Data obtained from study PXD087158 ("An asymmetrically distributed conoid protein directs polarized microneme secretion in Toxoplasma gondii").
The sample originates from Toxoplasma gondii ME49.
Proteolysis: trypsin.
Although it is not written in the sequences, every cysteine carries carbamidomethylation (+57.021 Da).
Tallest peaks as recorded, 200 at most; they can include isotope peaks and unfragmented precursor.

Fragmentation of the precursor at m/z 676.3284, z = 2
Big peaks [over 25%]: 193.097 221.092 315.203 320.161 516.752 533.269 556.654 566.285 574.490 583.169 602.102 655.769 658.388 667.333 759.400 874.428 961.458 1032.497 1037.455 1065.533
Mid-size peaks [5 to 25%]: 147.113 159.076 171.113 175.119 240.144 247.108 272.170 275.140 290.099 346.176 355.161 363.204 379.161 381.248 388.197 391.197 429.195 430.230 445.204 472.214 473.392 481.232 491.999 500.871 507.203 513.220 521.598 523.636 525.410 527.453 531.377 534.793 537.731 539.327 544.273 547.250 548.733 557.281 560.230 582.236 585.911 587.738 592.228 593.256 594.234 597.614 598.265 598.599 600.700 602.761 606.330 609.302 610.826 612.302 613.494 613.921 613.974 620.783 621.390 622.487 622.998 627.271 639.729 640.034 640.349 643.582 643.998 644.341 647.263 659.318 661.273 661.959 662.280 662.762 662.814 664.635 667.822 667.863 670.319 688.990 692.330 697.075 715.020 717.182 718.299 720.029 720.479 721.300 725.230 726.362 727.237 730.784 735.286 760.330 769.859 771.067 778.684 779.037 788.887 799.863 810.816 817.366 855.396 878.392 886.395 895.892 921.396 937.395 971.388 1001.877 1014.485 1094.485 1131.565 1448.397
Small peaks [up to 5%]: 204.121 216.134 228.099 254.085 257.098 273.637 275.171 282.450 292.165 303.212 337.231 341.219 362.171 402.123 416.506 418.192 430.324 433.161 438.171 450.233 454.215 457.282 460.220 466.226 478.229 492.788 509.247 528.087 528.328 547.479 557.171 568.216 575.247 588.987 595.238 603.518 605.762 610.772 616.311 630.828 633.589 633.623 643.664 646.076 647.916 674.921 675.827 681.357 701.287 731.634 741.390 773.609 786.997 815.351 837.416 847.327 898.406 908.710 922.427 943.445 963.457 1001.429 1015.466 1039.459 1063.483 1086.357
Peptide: GYVASDSKNDPAK [99%]
Molecular formula: C57H90N16O22
Calculated mass: 1350.6416 Da
Explained intensity: 35%
Bond coverage: 9 of 12
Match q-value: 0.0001
Organism: Toxoplasma gondii
Peak identities:
961.46: y9
1032.50: y10
320.16: b3
759.40: y7
221.09: b2
315.20: y3
516.75: y10^2
874.43: y8
566.29: y11^2
1037.46: b10
193.10: a2
667.82: p-17^2
147.11: y1
1131.57: y11
391.20: b4
1014.49: y10-18
557.28: y11-18^2
445.20: internal DSKN
363.20: a4
593.26: b6
290.10: internal SDS
481.23: y9^2
544.27: y5
171.11: internal VA
430.23: y4
159.08: internal AS
460.22: b5-18
575.25: b6-18
943.45: y9-18
292.17: a3
922.43: b9
478.23: b5
418.19: internal SDSK
741.39: y7-18
216.13: internal SK
1015.47: y10-17
450.23: a5